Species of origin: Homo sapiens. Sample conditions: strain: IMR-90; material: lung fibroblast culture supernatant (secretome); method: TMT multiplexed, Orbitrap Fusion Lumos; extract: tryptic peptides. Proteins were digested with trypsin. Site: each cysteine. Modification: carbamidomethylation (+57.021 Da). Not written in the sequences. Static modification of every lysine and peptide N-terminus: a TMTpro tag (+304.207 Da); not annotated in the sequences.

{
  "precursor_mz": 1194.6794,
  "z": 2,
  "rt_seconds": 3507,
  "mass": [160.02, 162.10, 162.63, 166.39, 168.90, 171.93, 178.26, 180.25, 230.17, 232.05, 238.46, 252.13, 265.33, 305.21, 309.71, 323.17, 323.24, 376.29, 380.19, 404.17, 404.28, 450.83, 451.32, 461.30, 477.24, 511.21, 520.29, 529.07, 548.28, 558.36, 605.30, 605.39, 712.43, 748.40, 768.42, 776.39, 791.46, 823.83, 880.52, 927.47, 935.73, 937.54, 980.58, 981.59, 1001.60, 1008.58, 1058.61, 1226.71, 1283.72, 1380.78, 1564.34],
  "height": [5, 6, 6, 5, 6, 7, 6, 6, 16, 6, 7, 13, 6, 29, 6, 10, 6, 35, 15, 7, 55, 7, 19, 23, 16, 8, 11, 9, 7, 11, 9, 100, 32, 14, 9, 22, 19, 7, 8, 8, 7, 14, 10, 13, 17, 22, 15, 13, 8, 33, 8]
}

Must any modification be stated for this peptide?
No modification to report.

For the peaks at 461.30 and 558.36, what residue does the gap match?
A difference of 97.06 is observed; it matches proline (P), residue mass 97.05.

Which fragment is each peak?
| m/z | ion |
|---|---|
| 605.39 | y3 |
| 404.28 | b1 |
| 376.29 | a1 |
| 1380.78 | y12 |
| 712.43 | b5 |
| 305.21 | whole tag |
| 461.30 | b2 |
| 1008.58 | b9 |
| 791.46 | y5 |
| 451.32 | y1 |
| 1001.60 | y7 |
| 477.24 | PPGPAG internal |
| 1058.61 | y8 |
| 380.19 | PGPAG internal |
| 937.54 | b8 |
| 1226.71 | y10 |
| 252.13 | GPP internal |
| 558.36 | b3 |
| 980.58 | a9 |
| 323.17 | PGPA internal |
| 880.52 | b7 |
| 1283.72 | y11 |

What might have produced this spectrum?
1. VGPPGPAGAPGPAGPLGEPGK - 99%

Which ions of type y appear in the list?
y1, y3, y5, y7, y8, y10, y11 and y12.

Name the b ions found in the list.
b1, b2, b3, b5, b7, b8 and b9.

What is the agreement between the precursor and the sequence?
Against the calculated m/z of 1194.6802, the error is -0.7 ppm.

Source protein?
Collagen alpha-2(V) chain (COL5A2, P05997), residues 917 to 937.